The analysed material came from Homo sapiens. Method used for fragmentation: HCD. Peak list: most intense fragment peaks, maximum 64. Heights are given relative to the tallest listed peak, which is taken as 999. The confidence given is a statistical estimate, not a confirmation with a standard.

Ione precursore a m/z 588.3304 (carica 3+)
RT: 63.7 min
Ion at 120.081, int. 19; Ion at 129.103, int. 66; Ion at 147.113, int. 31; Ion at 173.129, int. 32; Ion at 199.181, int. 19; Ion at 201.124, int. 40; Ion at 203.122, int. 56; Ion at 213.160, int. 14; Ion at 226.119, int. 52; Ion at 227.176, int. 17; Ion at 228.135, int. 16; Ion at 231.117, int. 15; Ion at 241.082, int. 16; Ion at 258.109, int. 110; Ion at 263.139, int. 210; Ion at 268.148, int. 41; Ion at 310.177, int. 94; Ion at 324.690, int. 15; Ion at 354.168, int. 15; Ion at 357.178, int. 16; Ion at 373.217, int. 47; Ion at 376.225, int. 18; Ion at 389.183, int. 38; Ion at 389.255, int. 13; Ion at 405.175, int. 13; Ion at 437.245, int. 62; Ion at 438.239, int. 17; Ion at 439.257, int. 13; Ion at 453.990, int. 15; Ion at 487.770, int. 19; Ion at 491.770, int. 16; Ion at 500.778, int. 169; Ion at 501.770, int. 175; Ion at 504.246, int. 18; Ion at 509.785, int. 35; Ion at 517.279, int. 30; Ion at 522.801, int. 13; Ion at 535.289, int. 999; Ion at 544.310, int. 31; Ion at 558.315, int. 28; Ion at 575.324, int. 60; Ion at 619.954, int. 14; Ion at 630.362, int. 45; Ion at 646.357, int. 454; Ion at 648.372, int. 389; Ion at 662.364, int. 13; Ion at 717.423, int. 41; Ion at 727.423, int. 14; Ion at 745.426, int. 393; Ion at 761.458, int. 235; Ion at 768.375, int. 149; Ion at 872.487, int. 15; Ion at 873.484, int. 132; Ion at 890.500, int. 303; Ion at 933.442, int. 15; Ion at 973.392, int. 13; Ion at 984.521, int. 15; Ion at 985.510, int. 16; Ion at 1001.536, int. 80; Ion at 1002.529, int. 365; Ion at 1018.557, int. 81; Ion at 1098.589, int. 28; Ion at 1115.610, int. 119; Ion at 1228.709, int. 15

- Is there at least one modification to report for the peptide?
  No modifications to list.

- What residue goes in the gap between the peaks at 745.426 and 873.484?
  gap=128.058; residue=glutamine (Q); residue mass=128.059

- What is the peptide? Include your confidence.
  KLFADAVQELLPQYK
Confidence: confident, 99%

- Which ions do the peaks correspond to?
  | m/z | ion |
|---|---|
| 120.081 | imm F |
| 129.103 | y1-H2O+ |
| 147.113 | y1+ |
| 199.181 | internal-LL-CO |
| 226.119 | internal-PQ |
| 227.176 | internal-LL |
| 228.135 | internal-VQ |
| 258.109 | internal-QE |
| 268.148 | y4++ |
| 310.177 | y2+ |
| 324.690 | y5++ |
| 357.178 | internal-VQE |
| 373.217 | b7++ |
| 389.183 | internal-PQY |
| 389.255 | b3+ |
| 405.175 | internal-FADA |
| 437.245 | b8++ |
| 438.239 | y3+ |
| 500.778 | y8-H2O++ |
| 501.770 | b9++ |
| 509.785 | y8++ |
| 517.279 | y4-H2O+ |
| 535.289 | y4+ |
| 558.315 | b10++ |
| 575.324 | b5+ |
| 646.357 | b6+ |
| 648.372 | y5+ |
| 727.423 | b7-H2O+ |
| 745.426 | b7+ |
| 761.458 | y6+ |
| 872.487 | y7-H2O+ |
| 873.484 | b8+ |
| 890.500 | y7+ |
| 984.521 | b9-H2O+ |
| 985.510 | b9-NH3+ |
| 1001.536 | y8-NH3+ |
| 1002.529 | b9+ |
| 1018.557 | y8+ |
| 1098.589 | b10-NH3+ |
| 1115.610 | b10+ |

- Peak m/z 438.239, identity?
  Identity of m/z 438.239: y3+ - the last 3 residues (QYK), charge 1+.

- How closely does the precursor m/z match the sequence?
  The computed m/z is 588.3295; the error is therefore +1.6 ppm.

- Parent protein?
  DNA replication licensing factor MCM7 (MCM7, P33993), residues 75 to 89.